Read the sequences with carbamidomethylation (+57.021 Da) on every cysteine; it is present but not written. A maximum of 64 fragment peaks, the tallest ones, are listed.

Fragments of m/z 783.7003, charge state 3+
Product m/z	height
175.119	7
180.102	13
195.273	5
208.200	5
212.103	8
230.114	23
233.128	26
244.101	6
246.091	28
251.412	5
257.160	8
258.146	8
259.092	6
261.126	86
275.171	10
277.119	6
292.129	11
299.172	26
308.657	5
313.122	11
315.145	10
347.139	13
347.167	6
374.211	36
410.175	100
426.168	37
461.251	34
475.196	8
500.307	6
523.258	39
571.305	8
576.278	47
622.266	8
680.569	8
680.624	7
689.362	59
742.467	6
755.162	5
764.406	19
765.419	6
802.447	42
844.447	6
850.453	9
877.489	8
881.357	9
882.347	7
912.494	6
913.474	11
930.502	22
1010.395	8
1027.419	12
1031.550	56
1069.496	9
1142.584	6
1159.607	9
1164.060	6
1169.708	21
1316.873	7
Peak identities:
275.171: y2 +QK
461.251: y3 +W
576.278: y4 +D
689.362: y5 +L
802.447: y6 +L
930.502: y7 +Q
1031.550: y8 +T
1159.607: y9 +Q
246.091: b2 +MN
347.139: b3 +T
475.196: b4 +Q
622.266: b5 +F
1027.419: b8 +FEE
257.160: y2-H2O
258.146: y2-NH3
912.494: y7-H2O
913.474: y7-NH3
1142.584: y9-NH3
571.305: y9-H2O++
881.357: b7-NH3
1010.395: b8-NH3
Top hit: MNTQFFEEYQTQLLDWQK [near certain]
Molecular formula: C107H153N25O33S; Calculated mass: 2348.0783 Da; Matched intensity: 40%; Cleavages seen: 13 of 17; Observed mass: 2348.079 Da

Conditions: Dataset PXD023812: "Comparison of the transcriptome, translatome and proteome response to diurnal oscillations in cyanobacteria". Organism: Synechocystis sp. PCC 6803 substr. GT-I. Protein cleavage by trypsin. Fragmentation was carried out by HCD, with Q Exactive HF as the instrument.